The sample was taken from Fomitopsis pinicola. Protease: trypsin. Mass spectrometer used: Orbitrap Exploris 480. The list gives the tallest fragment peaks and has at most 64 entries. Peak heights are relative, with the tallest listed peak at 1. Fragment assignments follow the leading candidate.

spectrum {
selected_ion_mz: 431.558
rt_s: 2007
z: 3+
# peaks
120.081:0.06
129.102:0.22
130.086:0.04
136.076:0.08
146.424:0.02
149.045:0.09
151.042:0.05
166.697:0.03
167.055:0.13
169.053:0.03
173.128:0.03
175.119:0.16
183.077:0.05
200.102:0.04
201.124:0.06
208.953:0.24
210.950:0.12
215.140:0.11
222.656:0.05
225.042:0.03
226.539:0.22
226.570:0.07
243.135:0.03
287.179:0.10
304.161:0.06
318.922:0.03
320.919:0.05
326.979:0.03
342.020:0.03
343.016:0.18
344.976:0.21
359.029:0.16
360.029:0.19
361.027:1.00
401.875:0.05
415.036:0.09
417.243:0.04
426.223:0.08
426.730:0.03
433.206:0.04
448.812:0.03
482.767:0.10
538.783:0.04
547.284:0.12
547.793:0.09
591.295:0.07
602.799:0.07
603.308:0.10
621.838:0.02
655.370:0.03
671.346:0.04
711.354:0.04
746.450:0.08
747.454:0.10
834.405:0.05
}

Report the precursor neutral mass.
1291.652 Da, obtained as 3 × (m/z − 1.00728).

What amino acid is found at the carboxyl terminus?
R, arginine.

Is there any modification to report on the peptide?
None.

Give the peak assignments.
mz,ion
175.119,y1 +R
222.656,y3^2 +LR
287.179,y4^2 +E
426.223,y6^2 +YD
482.767,y7^2 +I
547.284,y8^2 +E
200.102,b2 +AQ
671.346,y5-NH3
834.405,y6-NH3
602.799,y9-NH3^2
183.077,b2-NH3
136.076,Y immonium

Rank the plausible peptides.
AQEIYDELRR
Assignment confidence: 99%

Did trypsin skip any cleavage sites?
The missed-cleavage count is 1, with no cut after R9.

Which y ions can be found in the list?
y1, y3, y4, y6, y7 and y8.